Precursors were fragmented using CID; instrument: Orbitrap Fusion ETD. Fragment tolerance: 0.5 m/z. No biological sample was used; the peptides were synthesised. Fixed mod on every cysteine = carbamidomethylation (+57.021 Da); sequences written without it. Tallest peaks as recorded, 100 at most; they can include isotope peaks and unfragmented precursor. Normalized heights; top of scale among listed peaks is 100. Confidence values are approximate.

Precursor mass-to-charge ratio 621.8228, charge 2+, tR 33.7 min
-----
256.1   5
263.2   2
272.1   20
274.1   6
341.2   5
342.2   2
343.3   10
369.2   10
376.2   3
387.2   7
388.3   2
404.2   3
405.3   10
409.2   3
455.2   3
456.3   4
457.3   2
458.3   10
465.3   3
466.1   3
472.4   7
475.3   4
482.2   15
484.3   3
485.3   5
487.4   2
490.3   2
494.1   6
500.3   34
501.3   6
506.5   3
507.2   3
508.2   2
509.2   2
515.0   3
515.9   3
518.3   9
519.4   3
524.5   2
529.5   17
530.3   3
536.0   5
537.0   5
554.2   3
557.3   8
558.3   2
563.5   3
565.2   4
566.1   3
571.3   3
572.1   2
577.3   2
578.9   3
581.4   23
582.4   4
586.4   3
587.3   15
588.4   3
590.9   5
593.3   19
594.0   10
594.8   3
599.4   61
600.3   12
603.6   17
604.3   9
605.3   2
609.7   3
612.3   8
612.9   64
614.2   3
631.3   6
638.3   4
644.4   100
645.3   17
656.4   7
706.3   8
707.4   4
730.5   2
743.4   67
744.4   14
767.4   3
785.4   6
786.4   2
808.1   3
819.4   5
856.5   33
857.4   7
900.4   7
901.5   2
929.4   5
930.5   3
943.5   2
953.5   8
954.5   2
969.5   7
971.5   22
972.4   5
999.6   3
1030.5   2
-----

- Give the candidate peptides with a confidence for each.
  DGTLLVGEDAPR - 99%

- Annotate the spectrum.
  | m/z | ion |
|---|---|
| 256.1 | b3-H2O |
| 272.1 | y2 |
| 274.1 | b3 |
| 343.3 | y3 |
| 369.2 | b4-H2O |
| 387.2 | b4 |
| 388.3 | b4 13C |
| 458.3 | y4 |
| 472.4 | a5 |
| 482.2 | b5-H2O |
| 500.3 | b5 |
| 501.3 | b5 13C |
| 581.4 | b6-H2O |
| 582.4 | b6-H2O 13C |
| 587.3 | y5 |
| 588.4 | y5 13C |
| 599.4 | b6 |
| 600.3 | b6 13C |
| 612.9 | parent-H2O^2 |
| 638.3 | b7-H2O |
| 644.4 | y6 |
| 645.3 | y6 13C |
| 656.4 | b7 |
| 743.4 | y7 |
| 744.4 | y7 13C |
| 767.4 | b8-H2O |
| 785.4 | b8 |
| 786.4 | b8 13C |
| 856.5 | y8 |
| 857.4 | y8 13C |
| 900.4 | b9 |
| 901.5 | b9 13C |
| 953.5 | b10-H2O |
| 954.5 | b10-H2O 13C |
| 969.5 | y9 |
| 971.5 | b10 |
| 972.4 | b10 13C |

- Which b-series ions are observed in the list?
  b3, b4, b5, b6, b7, b8, b9 and b10.

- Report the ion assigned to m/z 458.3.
  The ion observed at m/z 458.3 is y4. It represents the last 4 residues (DAPR), charge 1+.